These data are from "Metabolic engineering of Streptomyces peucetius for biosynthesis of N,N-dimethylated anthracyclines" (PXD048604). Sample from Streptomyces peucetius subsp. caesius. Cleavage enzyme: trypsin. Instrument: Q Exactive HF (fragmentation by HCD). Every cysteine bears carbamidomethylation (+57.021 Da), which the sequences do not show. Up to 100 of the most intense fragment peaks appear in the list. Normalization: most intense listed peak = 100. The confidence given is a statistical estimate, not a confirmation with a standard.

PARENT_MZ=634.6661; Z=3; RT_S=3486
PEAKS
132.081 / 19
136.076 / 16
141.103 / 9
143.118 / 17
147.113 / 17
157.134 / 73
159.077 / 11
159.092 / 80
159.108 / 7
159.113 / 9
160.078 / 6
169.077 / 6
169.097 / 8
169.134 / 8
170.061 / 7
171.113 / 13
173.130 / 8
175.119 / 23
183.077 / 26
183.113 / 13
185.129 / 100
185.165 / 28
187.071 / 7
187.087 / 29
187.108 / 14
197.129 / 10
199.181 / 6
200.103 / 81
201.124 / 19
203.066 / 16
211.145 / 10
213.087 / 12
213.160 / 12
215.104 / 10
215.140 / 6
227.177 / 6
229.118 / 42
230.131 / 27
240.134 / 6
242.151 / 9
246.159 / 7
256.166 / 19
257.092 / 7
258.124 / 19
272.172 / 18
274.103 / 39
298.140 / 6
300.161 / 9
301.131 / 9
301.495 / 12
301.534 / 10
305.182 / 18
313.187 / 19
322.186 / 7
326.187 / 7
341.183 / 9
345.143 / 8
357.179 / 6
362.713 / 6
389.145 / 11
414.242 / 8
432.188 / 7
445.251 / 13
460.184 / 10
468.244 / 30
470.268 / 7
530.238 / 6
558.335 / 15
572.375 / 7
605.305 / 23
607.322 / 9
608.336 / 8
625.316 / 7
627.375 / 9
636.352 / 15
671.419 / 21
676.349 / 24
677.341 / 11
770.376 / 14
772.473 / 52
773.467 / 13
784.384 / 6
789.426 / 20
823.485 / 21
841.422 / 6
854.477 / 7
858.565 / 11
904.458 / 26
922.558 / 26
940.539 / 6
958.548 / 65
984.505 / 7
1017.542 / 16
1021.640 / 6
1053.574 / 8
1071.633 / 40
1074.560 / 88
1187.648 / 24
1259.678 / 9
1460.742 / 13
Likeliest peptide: IAAWSDAIGLDLAHYGTK (prob. 0.99)
Modified residues: none
Calculated mass: 1900.9683 Da
Matched intensity: 38%
Bond coverage: 13 of 17
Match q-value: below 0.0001
Protein match: Malonyl CoA-acyl carrier protein transacylase (OGH68_10880, A0ABY6I4P2)
Protein positions: 30-47
Organism: Streptomyces peucetius
Neutral mass: 1900.976 Da
Residues whose order the peaks leave open: I1-A2, S5-A7, G16-T17
Ion assignments:
  147.113 y(1)
  305.182 y(3)
  468.244 y(4)
  605.305 y(5)
  676.349 y(6)
  789.426 y(7)
  904.458 y(8)
  1017.542 y(9)
  1074.560 y(10)
  1187.648 y(11)
  1460.742 y(14)
  185.129 b(2)
  256.166 b(3)
  157.134 a(2)
  242.151 internal AIG
  274.103 internal SDA
  322.186 internal LAH
  357.179 internal DAIG
  389.145 internal WSD
  460.184 internal AWSD
  136.076 immonium Y
  159.092 immonium W